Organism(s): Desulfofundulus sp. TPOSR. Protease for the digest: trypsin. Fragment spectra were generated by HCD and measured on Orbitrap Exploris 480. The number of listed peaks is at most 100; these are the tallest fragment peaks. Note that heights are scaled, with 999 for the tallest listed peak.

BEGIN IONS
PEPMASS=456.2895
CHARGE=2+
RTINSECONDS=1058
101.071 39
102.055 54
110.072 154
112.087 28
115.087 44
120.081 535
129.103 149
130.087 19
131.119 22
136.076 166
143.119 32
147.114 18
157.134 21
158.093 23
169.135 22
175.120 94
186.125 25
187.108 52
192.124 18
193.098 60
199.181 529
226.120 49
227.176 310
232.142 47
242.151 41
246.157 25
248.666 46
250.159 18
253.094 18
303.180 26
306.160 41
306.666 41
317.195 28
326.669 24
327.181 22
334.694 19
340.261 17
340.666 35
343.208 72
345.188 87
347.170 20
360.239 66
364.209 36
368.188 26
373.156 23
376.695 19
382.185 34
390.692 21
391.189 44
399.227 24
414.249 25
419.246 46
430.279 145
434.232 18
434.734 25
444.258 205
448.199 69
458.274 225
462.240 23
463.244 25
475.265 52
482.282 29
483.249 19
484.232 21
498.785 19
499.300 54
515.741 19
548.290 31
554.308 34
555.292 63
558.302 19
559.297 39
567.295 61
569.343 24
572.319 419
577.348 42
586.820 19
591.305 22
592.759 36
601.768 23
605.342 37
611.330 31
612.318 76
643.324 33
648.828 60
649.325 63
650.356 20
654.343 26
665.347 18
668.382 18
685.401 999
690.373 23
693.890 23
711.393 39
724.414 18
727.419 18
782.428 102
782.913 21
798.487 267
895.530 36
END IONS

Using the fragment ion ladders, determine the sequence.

The precursor has m/z 456.2895 and charge 2+, which gives a neutral mass of 910.564 Da.

y-ion series, C-terminus onward, starting at 19.018 (water plus a proton):
y2 187.108: +168.090 = a gap that may be A + P (this step gives no order)
y3 343.208: +156.100 = R
y4 444.258: +101.050 = T
y5 572.319: +128.061 = Q
y6 685.401: +113.082 = L/I
y7 798.487: +113.086 = L/I
Delta (MH+ - last y): 113.08 = L/I

In the b series, reading runs from the N-terminus and begins at a proton (1.007):
b2 227.176: +226.169 = maybe L/I + L/I
b3 340.261: +113.085 = L/I

Putting the steps together: LLLQTR<168.090>. This is not a full sequence. Any L could be I.

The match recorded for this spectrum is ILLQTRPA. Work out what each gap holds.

PA accounts for the 168.090 gap (calc. 168.090).
The peptide's calculated mass is 910.560 Da.

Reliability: confident
Assigned peaks:
y2 187.108
y3 343.208
y4 444.258
y5 572.319
y6 685.401
y7 798.487
b2 227.176
b3 340.261
y5-H2O 554.308
y5-NH3 555.292
y6-NH3 668.382
y6-NH3 2+ 334.694
a2 199.181
int LQ 242.151
int LQTR 499.300
Q immonium 101.071
R-NH3 immonium 112.087